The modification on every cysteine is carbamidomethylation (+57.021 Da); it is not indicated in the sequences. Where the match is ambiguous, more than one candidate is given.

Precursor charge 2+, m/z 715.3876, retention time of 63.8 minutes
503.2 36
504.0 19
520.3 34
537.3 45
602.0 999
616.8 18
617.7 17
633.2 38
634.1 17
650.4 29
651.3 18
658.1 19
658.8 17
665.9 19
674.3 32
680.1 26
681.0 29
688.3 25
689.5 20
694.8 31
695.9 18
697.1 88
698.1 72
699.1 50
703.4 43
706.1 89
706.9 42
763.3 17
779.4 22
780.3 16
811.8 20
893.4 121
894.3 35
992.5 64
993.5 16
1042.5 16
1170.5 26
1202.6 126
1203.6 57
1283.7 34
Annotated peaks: 503.2: y4, 520.3: b5-NH3, 537.3: b5, 602.0: y10++, 650.4: y5, 706.1: precursor-H2O++, 779.4: y6, 893.4: y7, 894.3: y7 13C, 992.5: y8, 993.5: y8 13C, 1042.5: b9, 1170.5: b10, 1202.6: y10, 1203.6: y10 13C, 1283.7: b11
Proposed sequence: LNPLVNEFDQIK
Certainty: 99%
Close rivals: n/a
Modified residues: none | Elemental formula: C65H104N16O20 | Calculated mass: 1428.7613 Da | Bond coverage: 9 of 11 | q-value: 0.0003 | Precursor neutral mass: 1428.761 Da

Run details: Protease: trypsin. Frag. method: CID. Fragments were measured at unit resolution, so match them within 0.5 m/z.